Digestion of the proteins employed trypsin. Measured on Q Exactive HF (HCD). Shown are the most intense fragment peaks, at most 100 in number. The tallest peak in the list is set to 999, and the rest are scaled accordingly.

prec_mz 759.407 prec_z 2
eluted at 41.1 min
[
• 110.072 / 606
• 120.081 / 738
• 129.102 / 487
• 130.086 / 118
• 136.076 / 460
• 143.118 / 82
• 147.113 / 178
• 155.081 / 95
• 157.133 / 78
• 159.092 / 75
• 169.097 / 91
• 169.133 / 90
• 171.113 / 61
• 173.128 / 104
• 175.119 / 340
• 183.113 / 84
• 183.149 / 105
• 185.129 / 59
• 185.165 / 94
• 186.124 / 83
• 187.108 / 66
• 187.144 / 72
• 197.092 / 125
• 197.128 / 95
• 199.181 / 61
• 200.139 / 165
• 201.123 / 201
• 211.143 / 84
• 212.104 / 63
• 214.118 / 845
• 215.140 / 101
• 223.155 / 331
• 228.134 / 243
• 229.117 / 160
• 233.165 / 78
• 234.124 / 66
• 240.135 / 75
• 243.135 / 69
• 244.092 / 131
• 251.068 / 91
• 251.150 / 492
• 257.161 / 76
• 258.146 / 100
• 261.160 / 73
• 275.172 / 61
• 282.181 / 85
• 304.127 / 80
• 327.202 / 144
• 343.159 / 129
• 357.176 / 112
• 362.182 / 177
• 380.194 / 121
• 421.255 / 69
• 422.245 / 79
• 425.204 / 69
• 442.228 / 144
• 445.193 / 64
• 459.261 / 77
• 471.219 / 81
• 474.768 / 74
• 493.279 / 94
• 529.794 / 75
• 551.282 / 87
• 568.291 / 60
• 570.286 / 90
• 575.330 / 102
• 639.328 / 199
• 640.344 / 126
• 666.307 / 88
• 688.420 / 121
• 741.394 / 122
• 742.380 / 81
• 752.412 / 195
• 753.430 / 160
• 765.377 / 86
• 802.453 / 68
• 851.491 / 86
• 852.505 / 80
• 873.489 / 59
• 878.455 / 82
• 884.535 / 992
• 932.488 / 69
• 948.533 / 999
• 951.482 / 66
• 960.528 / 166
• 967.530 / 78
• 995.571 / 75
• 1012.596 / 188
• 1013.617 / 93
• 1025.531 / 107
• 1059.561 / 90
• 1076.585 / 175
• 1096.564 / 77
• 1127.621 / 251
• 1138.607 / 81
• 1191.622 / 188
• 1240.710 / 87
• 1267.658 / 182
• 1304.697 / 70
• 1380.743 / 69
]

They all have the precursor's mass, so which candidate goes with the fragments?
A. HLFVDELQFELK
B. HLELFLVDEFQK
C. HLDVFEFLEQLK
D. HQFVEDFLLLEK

Option B, HLELFLVDEFQK. For the b and y ions, the match counts are 4 for A, 19 for B, 4 for C and 2 for D.

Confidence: 0.90
Fragment ions: y(1) = 147.113; y(2) = 275.172; y(3) = 422.245; y(4) = 551.282; y(5) = 666.307; y(6) = 765.377; y(7) = 878.455; y(8) = 1025.531; y(9) = 1138.607; y(10) = 1267.658; y(11) = 1380.743; b(2) = 251.150; b(3) = 380.194; b(4) = 493.279; b(5) = 640.344; b(6) = 753.430; b(7) = 852.505; b(8) = 967.530; b(9) = 1096.564; y(1)-H2O = 129.102; y(1)-NH3 = 130.086; y(2)-H2O = 257.161; y(2)-NH3 = 258.146; b(3)-H2O = 362.182; a(2) = 223.155; imm. H = 110.072; imm. F = 120.081
Looks chimeric with: ISEDISAAVISAWR (2+, m/z 759.40): y(1) = 175.119; b(2) = 201.123; b(4) = 445.193; y(7) = 802.453; y(8) = 873.489; y(9) = 960.528